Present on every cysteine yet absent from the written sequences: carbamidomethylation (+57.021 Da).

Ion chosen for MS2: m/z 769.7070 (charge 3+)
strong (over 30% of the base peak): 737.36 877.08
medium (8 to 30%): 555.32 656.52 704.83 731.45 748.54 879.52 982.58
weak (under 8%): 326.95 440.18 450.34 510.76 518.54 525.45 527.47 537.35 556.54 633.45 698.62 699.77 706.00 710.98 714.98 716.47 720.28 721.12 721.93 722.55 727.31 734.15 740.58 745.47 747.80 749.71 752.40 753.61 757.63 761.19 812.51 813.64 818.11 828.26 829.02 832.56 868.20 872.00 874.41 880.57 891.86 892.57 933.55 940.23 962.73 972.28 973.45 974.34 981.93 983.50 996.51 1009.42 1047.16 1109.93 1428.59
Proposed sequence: VSSAPIPCPSPS(ph)PAPSAVPSPPK (0.85); VSSAPIPCPS(ph)PSPAPSAVPSPPK (0.05)
Mods: phosphorylation on S12 | Precursor error: -1.1 ppm | Intensity explained: 61% | Bond coverage: 6 of 22 | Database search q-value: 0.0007 | From protein: BAG family molecular chaperone regulator 3 (Bag3, Q9JLV1) | Organism: Mus musculus
Fragment assignments (top candidate):
440.18	y9++
525.45	y5
537.35	b6-H2O
555.32	b6
656.52	y13++
737.36	prec-H3PO4+++
748.54	y15++
812.51	b8
813.64	b8 M+1
877.08	y17++
879.52	y9
880.57	y9 M+1
981.93	y19++
996.51	b10
1428.59	b14

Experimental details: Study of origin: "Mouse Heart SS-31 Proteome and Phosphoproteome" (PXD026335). The origin of the sample is Mus musculus. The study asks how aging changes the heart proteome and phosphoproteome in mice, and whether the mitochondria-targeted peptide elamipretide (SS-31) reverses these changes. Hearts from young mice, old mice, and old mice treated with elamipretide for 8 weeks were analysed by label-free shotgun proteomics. Sample conditions: material: heart; extract: phosphopeptide enrichment (Fe-IMAC); method: LTQ Orbitrap Velos, CID ion trap MS/MS. The digest was prepared with trypsin. Precursors were fragmented using CID. Fragment m/z values are accurate only to about 0.5.